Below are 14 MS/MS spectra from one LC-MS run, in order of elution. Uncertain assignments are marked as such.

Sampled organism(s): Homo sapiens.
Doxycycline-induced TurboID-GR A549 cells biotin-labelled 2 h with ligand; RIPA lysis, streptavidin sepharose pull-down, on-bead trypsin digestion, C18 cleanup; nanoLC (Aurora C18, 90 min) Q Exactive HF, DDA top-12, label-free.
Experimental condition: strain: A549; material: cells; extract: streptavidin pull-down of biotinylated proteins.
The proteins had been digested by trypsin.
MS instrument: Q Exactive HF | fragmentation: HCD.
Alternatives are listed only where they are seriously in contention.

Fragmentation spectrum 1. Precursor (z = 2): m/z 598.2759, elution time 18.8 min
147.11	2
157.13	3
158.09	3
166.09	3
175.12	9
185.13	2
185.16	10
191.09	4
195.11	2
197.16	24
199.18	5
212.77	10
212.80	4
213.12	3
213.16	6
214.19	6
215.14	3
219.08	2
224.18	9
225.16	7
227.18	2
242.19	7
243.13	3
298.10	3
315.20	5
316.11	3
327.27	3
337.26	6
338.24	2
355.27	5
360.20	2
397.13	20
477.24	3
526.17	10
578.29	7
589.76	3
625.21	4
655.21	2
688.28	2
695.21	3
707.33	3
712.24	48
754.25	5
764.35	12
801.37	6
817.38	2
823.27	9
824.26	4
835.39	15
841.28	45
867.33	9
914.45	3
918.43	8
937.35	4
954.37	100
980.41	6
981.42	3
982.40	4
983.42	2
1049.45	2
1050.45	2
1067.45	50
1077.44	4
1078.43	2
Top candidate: KLLEGEEC[Cysteinyl]R, probability 90%
Ions assigned:
y7 954.37
y8 1067.45
y5 712.24
y6 841.28
y2 397.13
y3 526.17
b2-H2O 224.18
y6-H2O 823.27
y1 175.12
b2-NH3 225.16
b2 242.19
b3-H2O 337.26
a2 214.19
internal-LL-CO 199.18
b3 355.27
y6-NH3 824.26
y7-NH3 937.35
internal-EGE 316.11
internal-LE 243.13
y1-NH3 158.09
internal-EGE-H2O 298.10
y5-NH3 695.21
a3 327.27
internal-LE-CO 215.14
p-NH3++ 589.76
y8-H2O M+1 1050.45
y4 655.21
b3-NH3 338.24
internal-LL 227.18
y8-H2O 1049.45

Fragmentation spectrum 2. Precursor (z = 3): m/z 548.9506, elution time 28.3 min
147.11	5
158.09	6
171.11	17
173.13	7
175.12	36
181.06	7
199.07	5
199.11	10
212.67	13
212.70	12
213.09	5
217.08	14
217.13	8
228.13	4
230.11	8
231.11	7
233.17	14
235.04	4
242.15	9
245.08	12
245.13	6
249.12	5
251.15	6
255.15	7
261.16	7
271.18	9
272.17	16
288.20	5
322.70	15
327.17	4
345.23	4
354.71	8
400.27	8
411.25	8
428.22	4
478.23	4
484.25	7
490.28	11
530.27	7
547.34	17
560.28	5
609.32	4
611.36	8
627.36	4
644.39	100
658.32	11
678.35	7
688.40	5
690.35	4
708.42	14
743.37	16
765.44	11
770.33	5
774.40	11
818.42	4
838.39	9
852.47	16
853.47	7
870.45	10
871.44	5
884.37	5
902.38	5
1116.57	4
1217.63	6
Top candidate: TPTQTN[Deamidated]GSNVPFKPR, probability 90% / TPTQTNGSN[Deamidated]VPFKPR, probability 5%
These differ only in where the modification sits.
Ions assigned (top candidate):
y5 644.39
y1 175.12
y4 547.34
a2 171.11
y2 272.17
y5++ 322.70
internal-TN[Deamidated] 217.08
b2 199.11
y3 400.27
internal-TQ 230.11
internal-PF-CO 217.13
y2-NH3 255.15
y1-NH3 158.09
y11 1217.63
internal-PF 245.13
b9-H2O 884.37
b8-H2O 770.33
internal-TN[Deamidated]-H2O 199.07
b9 902.38
y11++ 609.32
b4 428.22
internal-PTQ 327.17
y5-NH3 627.36
y10 1116.57

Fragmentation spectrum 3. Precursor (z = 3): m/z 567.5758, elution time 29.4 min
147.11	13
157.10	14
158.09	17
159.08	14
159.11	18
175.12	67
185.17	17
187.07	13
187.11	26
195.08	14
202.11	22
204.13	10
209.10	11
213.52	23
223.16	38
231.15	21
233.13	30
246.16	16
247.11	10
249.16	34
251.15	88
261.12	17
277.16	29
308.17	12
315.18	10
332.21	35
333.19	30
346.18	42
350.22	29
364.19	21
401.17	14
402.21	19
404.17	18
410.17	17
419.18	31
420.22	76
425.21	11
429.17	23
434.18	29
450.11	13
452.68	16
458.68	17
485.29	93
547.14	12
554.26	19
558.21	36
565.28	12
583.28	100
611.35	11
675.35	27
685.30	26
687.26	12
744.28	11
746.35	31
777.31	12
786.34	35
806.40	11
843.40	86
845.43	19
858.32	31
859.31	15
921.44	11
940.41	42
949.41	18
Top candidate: KFEEEGNPYYSSAR and an aluminium ion in place of three protons (+23.958 Da), position not fixed by the fragments, probability 90%
Ions assigned:
y5 583.28
y7 843.40
y4 420.22
y1 175.12
y8-NH3 940.41
b4 558.21
y6 746.35
b7 858.32
y3 333.19
b3 429.17
y4-H2O 402.21
y1-NH3 158.09
y2 246.16
a3 401.17
y5-H2O 565.28
b5 687.26
b6 744.28
y3-H2O 315.18

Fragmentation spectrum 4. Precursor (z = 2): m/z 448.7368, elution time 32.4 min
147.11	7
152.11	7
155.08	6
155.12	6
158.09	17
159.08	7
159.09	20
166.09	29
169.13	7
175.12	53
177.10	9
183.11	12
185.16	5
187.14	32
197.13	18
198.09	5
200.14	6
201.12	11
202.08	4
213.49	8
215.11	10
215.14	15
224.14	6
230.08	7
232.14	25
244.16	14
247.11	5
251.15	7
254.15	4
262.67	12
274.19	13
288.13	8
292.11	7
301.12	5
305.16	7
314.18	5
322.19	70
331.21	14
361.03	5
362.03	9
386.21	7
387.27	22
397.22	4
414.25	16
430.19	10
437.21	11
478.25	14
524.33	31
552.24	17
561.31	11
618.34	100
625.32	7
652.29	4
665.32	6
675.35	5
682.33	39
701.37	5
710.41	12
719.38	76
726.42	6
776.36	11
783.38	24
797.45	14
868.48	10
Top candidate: ITGFM[Oxidation]VGR, probability 99%
Ions assigned:
y6-CH4SO 618.34
y7-CH4SO 719.38
y1 175.12
y6 682.33
a2 187.14
y2 232.14
y7 783.38
b2-H2O 197.13
y1-NH3 158.09
y4-CH4SO 414.25
b2 215.14
y4 478.25
y3 331.21
a3 244.16
y5-CH4SO 561.31
y2-NH3 215.11
y5 625.32
y3-NH3 314.18
b3-H2O 254.15

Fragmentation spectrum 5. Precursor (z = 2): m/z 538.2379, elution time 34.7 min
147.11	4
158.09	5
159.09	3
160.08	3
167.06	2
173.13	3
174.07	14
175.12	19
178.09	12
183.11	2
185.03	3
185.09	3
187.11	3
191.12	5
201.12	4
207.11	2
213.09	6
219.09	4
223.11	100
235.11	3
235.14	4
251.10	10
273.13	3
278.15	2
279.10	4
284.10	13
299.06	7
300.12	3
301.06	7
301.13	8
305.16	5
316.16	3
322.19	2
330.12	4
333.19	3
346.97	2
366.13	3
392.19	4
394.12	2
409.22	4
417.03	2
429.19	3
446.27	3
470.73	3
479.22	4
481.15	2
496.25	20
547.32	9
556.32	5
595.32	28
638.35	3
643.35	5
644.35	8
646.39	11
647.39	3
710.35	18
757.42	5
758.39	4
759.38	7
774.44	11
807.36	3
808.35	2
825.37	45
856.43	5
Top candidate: SYDDVSSFR, probability 99%
Ions assigned:
a2 223.11
y7 825.37
y5 595.32
y4 496.25
y1 175.12
y6 710.35
b2 251.10
y2-NH3 305.16
y1-NH3 158.09
y3 409.22
internal-YD 279.10
y4-NH3 479.22
y3-NH3 392.19
y7-H2O 807.36
b3 366.13
internal-VS 187.11
internal-SF 235.11
internal-SF-CO 207.11
y7-NH3 808.35
y2 322.19
internal-YDD 394.12
b4 481.15

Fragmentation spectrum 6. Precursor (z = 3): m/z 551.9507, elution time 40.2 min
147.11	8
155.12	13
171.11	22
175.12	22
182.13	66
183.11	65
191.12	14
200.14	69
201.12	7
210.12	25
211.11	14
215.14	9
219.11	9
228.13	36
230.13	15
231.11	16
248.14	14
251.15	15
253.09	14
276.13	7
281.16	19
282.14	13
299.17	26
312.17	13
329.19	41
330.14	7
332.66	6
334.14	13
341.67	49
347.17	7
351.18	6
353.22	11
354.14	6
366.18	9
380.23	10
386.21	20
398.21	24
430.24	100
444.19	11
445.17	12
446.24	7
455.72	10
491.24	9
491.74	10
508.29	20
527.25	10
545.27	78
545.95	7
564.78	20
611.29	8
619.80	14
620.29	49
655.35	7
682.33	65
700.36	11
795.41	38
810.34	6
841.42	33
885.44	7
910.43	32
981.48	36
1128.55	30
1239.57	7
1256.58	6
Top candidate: QVAVQFADLHDTPGR, probability 99%
Ions assigned:
y4 430.24
y5 545.27
a2 200.14
y6 682.33
y11-NH3++ 620.29
y6++ 341.67
y3 329.19
y7 795.41
y9 981.48
b2 228.13
b8-H2O 841.42
y8 910.43
y10 1128.55
b3 299.17
b2-H2O 210.12
y7++ 398.21
y1 175.12
internal-VA 171.11
y10++ 564.78
b5-H2O 508.29
b3-H2O 281.16
internal-LH 251.15
internal-FA-CO 191.12
y11-H2O++ 619.80
internal-HD 253.09
internal-QF-CO 248.14
b2-NH3 211.11
y3-NH3 312.17
internal-FAD 334.14
b3-NH3 282.14
y8++ 455.72
b4-H2O 380.23
y5-H2O 527.25
y9++ M+1 491.74
y9++ 491.24
internal-FA 219.11
internal-DLH 366.18
internal-QF 276.13
y11-NH3 1239.57
internal-AVQF 446.24
p-H2O+++ 545.95
internal-QFA 347.17
internal-HDT 354.14
y6-H2O++ 332.66

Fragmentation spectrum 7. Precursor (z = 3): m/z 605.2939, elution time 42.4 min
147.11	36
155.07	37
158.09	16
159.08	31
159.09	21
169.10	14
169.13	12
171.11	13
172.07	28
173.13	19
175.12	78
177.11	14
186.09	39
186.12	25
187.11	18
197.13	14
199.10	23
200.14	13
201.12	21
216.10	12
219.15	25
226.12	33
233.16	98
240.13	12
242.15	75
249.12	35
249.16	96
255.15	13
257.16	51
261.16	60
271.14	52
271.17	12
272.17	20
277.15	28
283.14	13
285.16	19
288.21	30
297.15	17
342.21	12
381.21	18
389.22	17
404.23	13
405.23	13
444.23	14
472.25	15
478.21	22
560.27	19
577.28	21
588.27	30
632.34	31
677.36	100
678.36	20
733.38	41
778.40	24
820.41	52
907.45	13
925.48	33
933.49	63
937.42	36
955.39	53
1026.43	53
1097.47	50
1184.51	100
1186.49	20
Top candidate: IFVGNVSAAC[Cysteinyl]TSQELR, probability 90%
Ions assigned:
y10 1184.51
a2 233.16
y1 175.12
b2 261.16
y8 1026.43
y7 955.39
internal-VGN 271.14
y9 1097.47
y6 733.38
y5 632.34
y2 288.21
y7++ 478.21
y1-NH3 158.09
y2-NH3 271.17
b3-H2O 342.21

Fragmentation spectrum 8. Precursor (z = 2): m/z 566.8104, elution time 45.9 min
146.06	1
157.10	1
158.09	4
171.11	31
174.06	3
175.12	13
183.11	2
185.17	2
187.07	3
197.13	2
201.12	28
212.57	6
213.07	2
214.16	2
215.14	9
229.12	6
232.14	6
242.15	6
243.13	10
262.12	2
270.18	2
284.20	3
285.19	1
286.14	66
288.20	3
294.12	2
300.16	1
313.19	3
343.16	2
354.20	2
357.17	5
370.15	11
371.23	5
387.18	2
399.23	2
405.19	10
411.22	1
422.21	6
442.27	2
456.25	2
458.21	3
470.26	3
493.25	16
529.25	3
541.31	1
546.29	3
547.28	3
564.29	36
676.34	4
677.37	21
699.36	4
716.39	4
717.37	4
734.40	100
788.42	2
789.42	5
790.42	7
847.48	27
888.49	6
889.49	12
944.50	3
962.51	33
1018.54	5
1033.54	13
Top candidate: VADIGLAAW[Trp->Kynurenin]GR, probability 90%
Ions assigned:
y7 734.40
b3 286.14
y5 564.29
y9 962.51
b2 171.11
internal-DI-CO 201.12
y8 847.48
y6 677.37
y4 493.25
y10 1033.54
y1 175.12
y3-NH3 405.19
y2 232.14
y3 422.21
internal-GLA 242.15
internal-DI 229.12
a4 371.23
internal-ADIG 357.17
y7-NH3 717.37
y1-NH3 158.09
internal-GLAA 313.19
y9-H2O 944.50
internal-AD 187.07
internal-IGL 284.20
b5 456.25
b4 399.23
internal-AW[Trp->Kynurenin] 262.12
internal-ADI 300.16

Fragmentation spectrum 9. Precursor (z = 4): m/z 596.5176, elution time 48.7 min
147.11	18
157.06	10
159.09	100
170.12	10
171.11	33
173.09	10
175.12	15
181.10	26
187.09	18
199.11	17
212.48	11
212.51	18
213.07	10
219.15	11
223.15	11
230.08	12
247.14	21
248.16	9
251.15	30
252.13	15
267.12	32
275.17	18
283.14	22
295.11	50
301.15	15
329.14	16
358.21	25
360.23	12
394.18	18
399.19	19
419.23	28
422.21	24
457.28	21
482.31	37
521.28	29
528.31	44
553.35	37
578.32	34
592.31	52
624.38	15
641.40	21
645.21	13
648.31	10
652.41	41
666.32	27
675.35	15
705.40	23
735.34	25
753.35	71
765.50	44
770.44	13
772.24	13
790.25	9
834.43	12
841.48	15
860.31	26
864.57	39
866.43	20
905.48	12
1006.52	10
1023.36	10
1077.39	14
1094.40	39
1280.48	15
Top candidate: HLC[Cysteinyl]GDTNYAWPTAEIAVM[Oxidation]GAK, probability 85%
Ions assigned:
imm W 159.09
y6 592.31
y6-CH4SO 528.31
b9 1094.40
b2 251.15
y5 521.28
b7 860.31
y4-CH4SO 358.21
y4 422.21
y7 705.40
y5-CH4SO 457.28
y7-CH4SO 641.40
internal-PTAE 399.19
y3 275.17
y1 147.11
y9-CH4SO 841.48
b10 1280.48
b9-NH3 1077.39
b5 645.21
y8-CH4SO 770.44
y9 905.48
y8 834.43
a2 223.15
y10 1006.52
b8 1023.36

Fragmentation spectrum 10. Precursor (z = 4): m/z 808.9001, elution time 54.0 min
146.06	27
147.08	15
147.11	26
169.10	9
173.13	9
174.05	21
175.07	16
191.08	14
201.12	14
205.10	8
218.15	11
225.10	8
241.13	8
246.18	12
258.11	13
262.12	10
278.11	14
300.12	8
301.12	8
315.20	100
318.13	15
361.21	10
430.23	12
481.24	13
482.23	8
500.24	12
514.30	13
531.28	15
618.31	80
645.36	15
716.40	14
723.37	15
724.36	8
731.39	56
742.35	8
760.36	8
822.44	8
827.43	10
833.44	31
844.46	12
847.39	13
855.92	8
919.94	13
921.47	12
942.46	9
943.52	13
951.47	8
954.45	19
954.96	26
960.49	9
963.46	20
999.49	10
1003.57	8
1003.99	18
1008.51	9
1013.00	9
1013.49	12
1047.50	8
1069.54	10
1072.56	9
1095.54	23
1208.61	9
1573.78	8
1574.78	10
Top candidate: SSTFLSHSISNQANVHQSVISSW[Trp->Kynurenin]LSTDPAK, probability 90%
Ions assigned:
y3 315.20
y6 618.31
y7 731.39
b18-NH3++ 954.96
y1 147.11
y10 1095.54
b18++ 963.46
b18-H2O++ 954.45
b19-H2O++ 1003.99
b2 175.07
y5 531.28
a2 147.08
y2-NH3 201.12
internal-SW[Trp->Kynurenin] 278.11
b3-H2O 258.11
b8 847.39
b17++ 919.94
y4 430.23
y8 921.47
y2 218.15
b20++ 1069.54
b15 M+1 1574.78
y9 1008.51
b9 960.49
b19++ 1013.00
b9-H2O 942.46
y11 1208.61
internal-PA 169.10
b7-H2O 742.35
internal-SH 225.10
b7 760.36
b16++ 855.92
b15 1573.78
b10 1047.50

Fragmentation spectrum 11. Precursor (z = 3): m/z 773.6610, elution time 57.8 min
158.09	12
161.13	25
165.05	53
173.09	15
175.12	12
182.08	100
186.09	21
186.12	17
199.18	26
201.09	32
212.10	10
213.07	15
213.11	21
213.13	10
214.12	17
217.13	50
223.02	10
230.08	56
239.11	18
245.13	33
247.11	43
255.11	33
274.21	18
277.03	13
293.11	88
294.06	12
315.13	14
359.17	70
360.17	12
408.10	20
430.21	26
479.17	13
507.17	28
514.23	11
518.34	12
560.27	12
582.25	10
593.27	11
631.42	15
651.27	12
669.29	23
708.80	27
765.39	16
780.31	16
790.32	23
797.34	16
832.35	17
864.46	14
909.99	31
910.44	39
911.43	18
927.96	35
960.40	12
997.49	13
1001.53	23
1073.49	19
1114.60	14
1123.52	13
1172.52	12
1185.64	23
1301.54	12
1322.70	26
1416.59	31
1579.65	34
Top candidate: AC[Cysteinyl]NVLQSSHLEDYPFNAEY, probability 40%
Ions assigned:
y1 182.08
y2-H2O 293.11
internal-PFN 359.17
b13 1579.65
b12 1416.59
b4 507.17
b12++ 708.80
internal-PFNA 430.21
b13++ 790.32
b3 408.10
internal-NAE 315.13
y4-NH3 479.17
b16-H2O++ 960.40
b2 294.06
b10 1172.52
b11++ 651.27

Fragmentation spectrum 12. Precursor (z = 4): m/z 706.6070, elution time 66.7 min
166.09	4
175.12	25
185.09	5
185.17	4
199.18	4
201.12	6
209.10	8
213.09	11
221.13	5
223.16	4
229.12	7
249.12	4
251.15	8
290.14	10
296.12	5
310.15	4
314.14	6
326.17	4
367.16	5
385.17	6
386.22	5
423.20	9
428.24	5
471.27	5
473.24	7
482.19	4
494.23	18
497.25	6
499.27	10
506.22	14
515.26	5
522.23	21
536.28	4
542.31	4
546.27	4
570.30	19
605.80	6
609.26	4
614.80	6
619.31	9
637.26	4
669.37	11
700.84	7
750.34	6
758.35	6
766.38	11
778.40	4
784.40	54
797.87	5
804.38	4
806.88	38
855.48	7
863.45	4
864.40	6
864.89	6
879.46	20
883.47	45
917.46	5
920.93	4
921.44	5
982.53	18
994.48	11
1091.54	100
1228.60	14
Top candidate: TFLHAVDVVLDPDTAHPDLFLSEDR via the M+1 peak, probability 99%
Ions assigned:
y9 1091.54
b7 784.40
b8 883.47
y14++ 806.88
y1 175.12
internal-PDTAH 522.23
y7 879.46
b5 570.30
b9 982.53
y4 506.22
y10 1228.60
b6 669.37
y6 766.38
internal-DP 213.09
y8 994.48
y2 290.14
b4 499.27
y5 619.31
internal-HAVD 423.20
internal-LH 251.15
internal-HA 209.10
internal-PDLF 473.24
internal-LD 229.12
y12++ 700.84
internal-LS 201.12
y13++ 758.35
y10++ 614.80
internal-PDT 314.14
y15++ 864.40
internal-PDTA 385.17
y10-H2O++ 605.80
internal-DP-CO 185.09
y16++ M+1 921.44
internal-PDT-H2O 296.12
y14-H2O++ 797.87
a2 221.13
a4 471.27
y5++ 310.15
internal-LH-CO 223.16
a5 542.31
y16++ 920.93
b2 249.12
internal-LDP 326.17
y9++ 546.27

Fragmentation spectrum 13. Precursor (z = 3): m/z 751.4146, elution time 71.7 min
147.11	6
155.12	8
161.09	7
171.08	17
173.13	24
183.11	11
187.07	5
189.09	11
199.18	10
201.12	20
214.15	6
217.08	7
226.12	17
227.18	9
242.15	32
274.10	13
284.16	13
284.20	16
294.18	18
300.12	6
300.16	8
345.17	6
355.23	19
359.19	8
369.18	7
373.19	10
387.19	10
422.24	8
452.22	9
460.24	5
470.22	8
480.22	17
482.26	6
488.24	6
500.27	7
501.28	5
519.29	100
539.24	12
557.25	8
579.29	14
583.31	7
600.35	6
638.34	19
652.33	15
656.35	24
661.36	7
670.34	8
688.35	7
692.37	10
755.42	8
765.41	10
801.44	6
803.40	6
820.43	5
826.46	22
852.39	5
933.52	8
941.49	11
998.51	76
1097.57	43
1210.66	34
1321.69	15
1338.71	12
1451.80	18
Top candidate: LSTSEGLILQLVGDAVHPQFK, probability 99%
Ions assigned:
y4 519.29
y9 998.51
y10 1097.57
y11 1210.66
internal-LQ 242.15
a2 173.13
y5 656.35
y7 826.46
b2 201.12
internal-ILQ 355.23
y2 294.18
y13 1451.80
internal-PQ 226.12
internal-ST-H2O 171.08
internal-GLI 284.20
y12-NH3 1321.69
internal-SEG 274.10
b3-H2O 284.16
y12 1338.71
b2-H2O 183.11
y8 941.49
internal-ST 189.09
internal-PQF 373.19
internal-LI-CO 199.18
internal-LI 227.18
y6 755.42
b7-H2O 670.34
internal-EGL 300.16
y3 422.24
b6-H2O 557.25
internal-ST-CO 161.09
internal-SE 217.08
b7 688.35
y1 147.11
b8 801.44
internal-LQ-CO 214.15
internal-EG 187.07
y4-H2O 501.28

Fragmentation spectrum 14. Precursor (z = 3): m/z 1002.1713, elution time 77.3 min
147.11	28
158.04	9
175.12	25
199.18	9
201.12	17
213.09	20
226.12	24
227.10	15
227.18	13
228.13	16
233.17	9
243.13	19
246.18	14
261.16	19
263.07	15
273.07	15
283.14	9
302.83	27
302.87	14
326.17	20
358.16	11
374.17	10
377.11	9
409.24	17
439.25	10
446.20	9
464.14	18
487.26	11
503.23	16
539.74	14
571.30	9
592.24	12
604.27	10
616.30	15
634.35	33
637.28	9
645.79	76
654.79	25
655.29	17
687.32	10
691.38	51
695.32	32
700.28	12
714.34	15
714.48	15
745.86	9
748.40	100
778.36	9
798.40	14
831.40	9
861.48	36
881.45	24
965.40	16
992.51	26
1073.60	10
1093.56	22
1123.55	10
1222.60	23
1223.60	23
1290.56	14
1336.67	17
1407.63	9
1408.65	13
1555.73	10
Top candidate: DM[Oxidation]NSKPEFLETVFLLETMLGGPQYVK via the M+2 peak, probability 99%
Ions assigned:
y7 748.40
b11-H2O++ 645.79
y6 691.38
y8 861.48
y5 634.35
b12-H2O++ 695.32
y1 147.11
y9 992.51
b11++ 654.79
internal-PQ 226.12
y11 M+1 1223.60
y11 1222.60
y10 1093.56
internal-LE 243.13
b4 464.14
y3 409.24
internal-TV 201.12
b8 965.40
internal-LGG 228.13
internal-PE 227.10
b2 263.07
internal-PEFLE 616.30
b11-H2O 1290.56
y2 246.18
b9++ 539.74
internal-LL 227.18
b12 M+1 1408.65
b5 592.24
b10++ 604.27
internal-PEF 374.17
b12 1407.63
b3 377.11
internal-LL-CO 199.18